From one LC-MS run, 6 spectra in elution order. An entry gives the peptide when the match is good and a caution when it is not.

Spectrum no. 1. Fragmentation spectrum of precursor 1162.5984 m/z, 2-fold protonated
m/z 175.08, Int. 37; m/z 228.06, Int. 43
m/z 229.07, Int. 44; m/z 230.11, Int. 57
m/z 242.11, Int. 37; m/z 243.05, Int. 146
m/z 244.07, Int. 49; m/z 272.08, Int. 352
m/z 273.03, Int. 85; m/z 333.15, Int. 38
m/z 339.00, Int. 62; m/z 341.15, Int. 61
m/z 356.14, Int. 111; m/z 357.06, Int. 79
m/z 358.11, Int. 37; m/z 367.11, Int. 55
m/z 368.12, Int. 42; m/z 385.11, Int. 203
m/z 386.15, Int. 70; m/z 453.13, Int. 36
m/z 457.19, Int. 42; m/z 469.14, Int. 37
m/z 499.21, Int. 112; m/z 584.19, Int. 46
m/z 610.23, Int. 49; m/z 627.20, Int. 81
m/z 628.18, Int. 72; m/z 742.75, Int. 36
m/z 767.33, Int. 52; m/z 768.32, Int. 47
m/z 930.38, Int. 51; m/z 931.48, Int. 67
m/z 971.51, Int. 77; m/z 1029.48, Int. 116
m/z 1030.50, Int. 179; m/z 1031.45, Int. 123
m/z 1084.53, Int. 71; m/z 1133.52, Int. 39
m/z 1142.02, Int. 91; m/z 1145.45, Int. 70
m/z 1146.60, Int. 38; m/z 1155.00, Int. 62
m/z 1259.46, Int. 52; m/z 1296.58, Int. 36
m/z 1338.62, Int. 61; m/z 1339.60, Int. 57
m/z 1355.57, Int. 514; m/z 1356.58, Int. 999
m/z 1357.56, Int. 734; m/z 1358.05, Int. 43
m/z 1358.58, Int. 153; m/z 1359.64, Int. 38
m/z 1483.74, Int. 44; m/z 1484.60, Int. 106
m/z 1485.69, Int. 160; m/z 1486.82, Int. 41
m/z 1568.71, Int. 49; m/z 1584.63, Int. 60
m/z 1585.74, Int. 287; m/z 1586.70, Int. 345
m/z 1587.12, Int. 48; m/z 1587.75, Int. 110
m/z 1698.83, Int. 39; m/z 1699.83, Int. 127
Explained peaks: y1 (175.08), y3 (333.15), y7 (767.33), y8 (930.38), y9 (1029.48), y12 (1355.57), y13 (1483.74), y14 (1584.63), b2 (272.08), b3 (385.11), b4 (499.21), b5 (627.20), y12-NH3 (1338.62), b3-H2O (367.11), b5-NH3 (610.23), b3 M+1 (386.15), y12-NH3 M+1 (1339.60)
Best match: (+43.01)-DILNQITKPNDVYSFSLASR (leaning)

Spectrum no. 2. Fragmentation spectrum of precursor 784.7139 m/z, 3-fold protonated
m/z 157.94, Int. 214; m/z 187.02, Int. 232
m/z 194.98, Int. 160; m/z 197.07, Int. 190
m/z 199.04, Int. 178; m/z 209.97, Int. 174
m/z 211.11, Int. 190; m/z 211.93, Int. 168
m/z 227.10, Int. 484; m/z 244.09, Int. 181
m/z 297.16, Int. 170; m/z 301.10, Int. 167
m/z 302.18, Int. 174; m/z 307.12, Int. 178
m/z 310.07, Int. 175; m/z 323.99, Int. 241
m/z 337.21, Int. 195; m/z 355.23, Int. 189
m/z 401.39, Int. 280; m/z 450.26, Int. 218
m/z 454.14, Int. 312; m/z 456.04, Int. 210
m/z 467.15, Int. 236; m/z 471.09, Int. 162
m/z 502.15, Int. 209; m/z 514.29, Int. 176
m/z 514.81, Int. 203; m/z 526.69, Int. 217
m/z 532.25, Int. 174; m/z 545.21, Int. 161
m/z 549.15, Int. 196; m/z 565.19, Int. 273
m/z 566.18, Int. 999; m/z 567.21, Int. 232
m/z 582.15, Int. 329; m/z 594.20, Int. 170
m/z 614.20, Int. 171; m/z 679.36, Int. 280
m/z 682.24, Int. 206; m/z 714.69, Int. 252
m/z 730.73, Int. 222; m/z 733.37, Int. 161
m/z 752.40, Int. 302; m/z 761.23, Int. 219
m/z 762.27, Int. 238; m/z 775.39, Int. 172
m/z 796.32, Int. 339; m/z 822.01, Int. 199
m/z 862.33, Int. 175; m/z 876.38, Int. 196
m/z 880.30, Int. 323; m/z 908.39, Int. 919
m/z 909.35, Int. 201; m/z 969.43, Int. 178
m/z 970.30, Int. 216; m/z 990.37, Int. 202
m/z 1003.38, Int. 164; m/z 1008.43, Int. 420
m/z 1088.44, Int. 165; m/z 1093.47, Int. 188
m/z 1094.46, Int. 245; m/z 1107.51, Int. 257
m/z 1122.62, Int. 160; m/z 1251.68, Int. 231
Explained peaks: y4 (566.18), y5 (679.36), y8 (908.39), y10 (1093.47), y12 (1251.68), b4 (454.14), b5 (582.15), b7 (796.32), b21++ (1094.46), b2-NH3 (194.98), b5-NH3 (565.19), y4 M+1 (567.21), y8 M+1 (909.35)
Best match: NPELQVDFGTGTGQGGDIPFRF (fairly confident)

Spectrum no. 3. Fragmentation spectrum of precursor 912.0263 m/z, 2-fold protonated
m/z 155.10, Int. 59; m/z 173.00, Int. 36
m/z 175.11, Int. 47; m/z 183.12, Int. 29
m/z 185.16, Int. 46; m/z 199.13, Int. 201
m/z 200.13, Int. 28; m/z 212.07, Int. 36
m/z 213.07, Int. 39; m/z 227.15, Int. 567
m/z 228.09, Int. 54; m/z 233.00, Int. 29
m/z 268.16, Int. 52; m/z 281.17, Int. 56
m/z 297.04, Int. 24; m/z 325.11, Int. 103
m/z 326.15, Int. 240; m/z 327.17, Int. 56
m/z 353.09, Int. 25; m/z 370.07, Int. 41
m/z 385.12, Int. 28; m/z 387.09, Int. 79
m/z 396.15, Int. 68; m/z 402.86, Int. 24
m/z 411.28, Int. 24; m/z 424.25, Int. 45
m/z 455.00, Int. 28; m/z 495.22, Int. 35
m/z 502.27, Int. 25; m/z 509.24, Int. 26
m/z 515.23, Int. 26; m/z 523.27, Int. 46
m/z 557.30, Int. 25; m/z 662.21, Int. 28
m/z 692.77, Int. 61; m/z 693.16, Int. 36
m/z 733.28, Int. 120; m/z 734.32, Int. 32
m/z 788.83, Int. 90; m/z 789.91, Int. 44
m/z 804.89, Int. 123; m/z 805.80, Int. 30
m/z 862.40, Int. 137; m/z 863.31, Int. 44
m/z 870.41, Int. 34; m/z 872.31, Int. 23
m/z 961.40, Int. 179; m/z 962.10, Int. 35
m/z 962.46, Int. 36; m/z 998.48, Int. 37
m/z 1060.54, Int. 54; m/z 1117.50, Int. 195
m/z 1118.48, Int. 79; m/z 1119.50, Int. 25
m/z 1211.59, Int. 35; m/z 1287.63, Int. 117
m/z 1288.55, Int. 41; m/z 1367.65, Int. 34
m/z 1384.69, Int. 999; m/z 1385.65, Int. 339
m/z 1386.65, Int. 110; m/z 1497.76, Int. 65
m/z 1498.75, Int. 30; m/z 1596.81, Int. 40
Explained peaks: y1 (175.11), y3 (387.09), y4 (515.23), y5 (662.21), y6 (733.28), y7 (862.40), y8 (961.40), y9 (1060.54), y10 (1117.50), y12 (1287.63), y13 (1384.69), y13++ (692.77), y14 (1497.76), y15 (1596.81), b2 (227.15), b3 (326.15), y3-NH3 (370.07), y13-NH3 (1367.65), a2 (199.13), a4 (411.28), y6 M+1 (734.32), y7 M+1 (863.31), y10 M+1 (1118.48), y12 M+1 (1288.55), y13 M+1 (1385.65), y14 M+1 (1498.75)
Best match: LLVLPGLGVVEAFQPDR (confident)

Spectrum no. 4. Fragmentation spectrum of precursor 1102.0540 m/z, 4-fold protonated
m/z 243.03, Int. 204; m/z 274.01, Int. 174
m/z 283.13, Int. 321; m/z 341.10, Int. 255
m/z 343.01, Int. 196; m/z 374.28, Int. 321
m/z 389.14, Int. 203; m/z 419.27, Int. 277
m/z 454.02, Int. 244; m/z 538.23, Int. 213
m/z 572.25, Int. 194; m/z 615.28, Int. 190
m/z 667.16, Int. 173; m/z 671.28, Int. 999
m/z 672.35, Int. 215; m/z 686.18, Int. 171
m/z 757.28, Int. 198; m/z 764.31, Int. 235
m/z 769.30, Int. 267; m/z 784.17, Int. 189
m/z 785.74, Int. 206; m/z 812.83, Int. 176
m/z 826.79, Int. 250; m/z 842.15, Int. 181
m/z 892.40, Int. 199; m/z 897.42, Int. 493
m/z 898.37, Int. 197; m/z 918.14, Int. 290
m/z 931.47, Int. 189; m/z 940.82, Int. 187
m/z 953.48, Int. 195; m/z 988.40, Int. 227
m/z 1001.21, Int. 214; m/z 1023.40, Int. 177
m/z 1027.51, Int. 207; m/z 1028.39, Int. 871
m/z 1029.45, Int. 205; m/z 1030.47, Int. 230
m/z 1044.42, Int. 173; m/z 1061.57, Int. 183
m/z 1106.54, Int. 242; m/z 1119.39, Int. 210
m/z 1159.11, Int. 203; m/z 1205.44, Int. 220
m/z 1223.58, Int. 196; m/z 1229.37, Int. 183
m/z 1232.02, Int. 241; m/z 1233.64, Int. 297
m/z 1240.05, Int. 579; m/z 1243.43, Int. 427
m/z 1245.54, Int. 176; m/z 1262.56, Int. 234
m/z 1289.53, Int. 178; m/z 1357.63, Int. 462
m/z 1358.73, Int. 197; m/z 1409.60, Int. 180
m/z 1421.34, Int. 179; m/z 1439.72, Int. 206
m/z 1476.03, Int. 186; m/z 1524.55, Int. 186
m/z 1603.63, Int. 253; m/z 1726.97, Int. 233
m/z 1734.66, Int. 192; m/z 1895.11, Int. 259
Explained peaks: y7 (931.47), y8 (1028.39), y10 (1243.43), y11 (1357.63), y13 (1603.63), y20++ (1240.05), y21++ (1289.53), y28++ (1726.97), y31+++ (1245.54), b5 (572.25), b6 (671.28), b9 (953.48), b26++ (1524.55), b30+++ (1159.11), y27+++ or y18++ (1119.39), b13 or y12-NH3 (1439.72), b6 M+1 (672.35), y8 M+1 (1029.45), y11 M+1 (1358.73)
Best match: HTDAFVPGQPFELQFLVLENEYQVFVNSKPIC(+57.02)QFAHR (fairly confident)

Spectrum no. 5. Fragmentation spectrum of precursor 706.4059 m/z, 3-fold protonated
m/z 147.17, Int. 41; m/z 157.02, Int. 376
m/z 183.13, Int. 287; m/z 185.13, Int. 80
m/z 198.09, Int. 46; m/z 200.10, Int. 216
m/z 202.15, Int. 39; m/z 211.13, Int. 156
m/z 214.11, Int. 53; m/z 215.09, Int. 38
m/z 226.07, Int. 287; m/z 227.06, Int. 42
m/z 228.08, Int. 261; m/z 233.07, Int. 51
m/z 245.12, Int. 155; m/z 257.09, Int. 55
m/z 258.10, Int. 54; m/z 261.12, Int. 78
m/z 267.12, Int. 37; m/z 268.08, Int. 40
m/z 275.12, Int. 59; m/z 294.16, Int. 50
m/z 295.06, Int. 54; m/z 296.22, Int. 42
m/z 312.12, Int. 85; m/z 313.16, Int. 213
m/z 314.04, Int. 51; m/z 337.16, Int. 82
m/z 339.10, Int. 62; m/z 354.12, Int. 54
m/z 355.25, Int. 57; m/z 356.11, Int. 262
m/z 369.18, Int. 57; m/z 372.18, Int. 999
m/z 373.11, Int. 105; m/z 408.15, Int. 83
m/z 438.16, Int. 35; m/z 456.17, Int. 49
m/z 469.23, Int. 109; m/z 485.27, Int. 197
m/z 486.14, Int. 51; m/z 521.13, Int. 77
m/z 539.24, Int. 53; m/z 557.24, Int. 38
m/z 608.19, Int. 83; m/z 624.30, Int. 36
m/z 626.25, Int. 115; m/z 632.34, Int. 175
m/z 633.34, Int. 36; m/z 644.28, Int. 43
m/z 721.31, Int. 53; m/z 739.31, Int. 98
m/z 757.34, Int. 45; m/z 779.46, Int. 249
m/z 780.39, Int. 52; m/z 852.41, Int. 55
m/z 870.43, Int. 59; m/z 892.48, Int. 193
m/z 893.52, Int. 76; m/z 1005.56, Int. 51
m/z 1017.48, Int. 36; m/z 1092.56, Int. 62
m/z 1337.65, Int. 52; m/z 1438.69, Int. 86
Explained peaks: y1 (147.17), y2 (275.12), y3 (372.18), y4 (485.27), y5 (632.34), y6 (779.46), y7 (892.48), y8 (1005.56), y9 (1092.56), y12 (1337.65), y13 (1438.69), b1 (157.02), b2 (228.08), b3 (356.11), b4 (469.23), y2-H2O (257.09), y3-H2O (354.12), y3-NH3 (355.25), b3-NH3 (339.10), a2 (200.10), y3 M+1 (373.11), y4 M+1 (486.14), y5 M+1 (633.34), y7 M+1 (893.52)
Best match: (+43.01)-IAQLPLTGSTSIIFFLPQK (fairly confident)

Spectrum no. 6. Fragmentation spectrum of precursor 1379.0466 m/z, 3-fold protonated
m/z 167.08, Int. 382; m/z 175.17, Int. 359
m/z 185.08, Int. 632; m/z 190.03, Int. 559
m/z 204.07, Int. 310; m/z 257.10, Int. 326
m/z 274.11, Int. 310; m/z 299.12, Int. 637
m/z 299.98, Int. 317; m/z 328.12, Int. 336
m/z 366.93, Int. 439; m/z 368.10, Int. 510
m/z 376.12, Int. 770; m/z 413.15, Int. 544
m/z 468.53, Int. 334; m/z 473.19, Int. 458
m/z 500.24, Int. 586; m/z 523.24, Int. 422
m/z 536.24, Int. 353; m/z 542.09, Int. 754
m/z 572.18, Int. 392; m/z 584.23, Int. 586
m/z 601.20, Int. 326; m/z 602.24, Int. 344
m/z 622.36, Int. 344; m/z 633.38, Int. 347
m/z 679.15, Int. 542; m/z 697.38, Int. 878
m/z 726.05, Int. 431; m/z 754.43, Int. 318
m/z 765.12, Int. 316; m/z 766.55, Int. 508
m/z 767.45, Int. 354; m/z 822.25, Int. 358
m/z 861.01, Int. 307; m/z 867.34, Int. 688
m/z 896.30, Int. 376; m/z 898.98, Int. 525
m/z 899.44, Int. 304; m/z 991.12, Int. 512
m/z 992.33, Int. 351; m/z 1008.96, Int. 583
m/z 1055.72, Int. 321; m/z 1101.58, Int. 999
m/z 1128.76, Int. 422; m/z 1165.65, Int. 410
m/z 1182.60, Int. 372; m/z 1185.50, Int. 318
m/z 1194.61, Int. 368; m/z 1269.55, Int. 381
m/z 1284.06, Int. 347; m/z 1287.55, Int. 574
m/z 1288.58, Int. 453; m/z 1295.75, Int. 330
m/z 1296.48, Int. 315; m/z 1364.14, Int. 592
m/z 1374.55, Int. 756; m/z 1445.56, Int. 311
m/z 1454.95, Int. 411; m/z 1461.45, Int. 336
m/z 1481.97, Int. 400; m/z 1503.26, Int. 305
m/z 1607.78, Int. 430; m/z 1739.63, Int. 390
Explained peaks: y3 (376.12), y4 (523.24), y7 (899.44), y9 (1101.58), y11 (1287.55), y12 (1374.55), y26++ (1364.14), b6 (584.23), b7 (697.38), b8 (754.43), b9 (867.34), b12 (1182.60), b26++ (1295.75), y2-H2O (257.10), y11 M+1 (1288.58)
Best match: TPSVAQIGISVELLDSLAQQTPVGNAAVSSVDSFTQFTQK at M+1 (leaning); else TPSVAQIGISVELLDSLAQQTPVGN(+0.98)AAVSSVDSFTQFTQK (doubtful)

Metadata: For digestion, trypsin was used. Fragmentation: HCD. Fragment masses are of low resolution, good to about 0.5 m/z.